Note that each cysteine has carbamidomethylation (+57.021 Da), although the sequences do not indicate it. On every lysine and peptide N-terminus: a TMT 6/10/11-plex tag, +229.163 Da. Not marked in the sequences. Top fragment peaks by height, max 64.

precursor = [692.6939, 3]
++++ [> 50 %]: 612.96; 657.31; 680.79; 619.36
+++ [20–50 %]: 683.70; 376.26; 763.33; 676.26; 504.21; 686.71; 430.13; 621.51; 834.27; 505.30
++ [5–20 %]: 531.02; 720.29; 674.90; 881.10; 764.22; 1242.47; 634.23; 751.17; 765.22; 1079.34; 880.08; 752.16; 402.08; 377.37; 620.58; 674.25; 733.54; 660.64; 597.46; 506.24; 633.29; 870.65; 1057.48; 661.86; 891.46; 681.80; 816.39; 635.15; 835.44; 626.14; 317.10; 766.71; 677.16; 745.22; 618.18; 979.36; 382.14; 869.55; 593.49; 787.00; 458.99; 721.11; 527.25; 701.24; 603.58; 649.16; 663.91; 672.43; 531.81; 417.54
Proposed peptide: FAGIDGTSTYASGDQK
Estimated confidence: 99%
Mods: only the fixed ones
Molecular formula: C85[13C]8H144N20[15N]2O31
Bond coverage: 10 of 15
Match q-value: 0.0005
Protein match: Transforming growth factor beta-2 proprotein (Tgfb2, P27090)
Order not shown by the fragments: F1-I4, G6-T7, S8-T9
What each peak is: 376.26 y1, 504.21 y2, 619.36 y3, 676.26 y4, 763.33 y5, 382.14 y5++, 834.27 y6, 417.54 y6++, 593.49 y9++, 672.43 y11++, 618.18 b4, 733.54 b5, 891.46 b7, 1079.34 b9, 1242.47 b10, 621.51 b10++, 657.31 b11++, 745.22 y5-H2O, 816.39 y6-H2O, 979.36 y7-H2O, 430.13 b2-H2O, 612.96 b10-H2O++, 720.29 b13-H2O++, 686.71 prec-H2O+++, 377.37 y1 13C, 677.16 y4 13C, 764.22 y5 13C, 835.44 y6 13C

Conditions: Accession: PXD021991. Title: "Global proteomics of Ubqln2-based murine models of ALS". Organisms in this study: Homo sapiens and Mus musculus. Conditions of this sample: material: hippocampus; tmt channels: Ubqln2 knockout and wild type littermates mixed; method: TMT10-plex SPS-MS3, Orbitrap Fusion; fraction: 8. Cleavage enzyme: trypsin. Fragmentation was done with CID. MS2 resolution: low (0.5 m/z tolerance).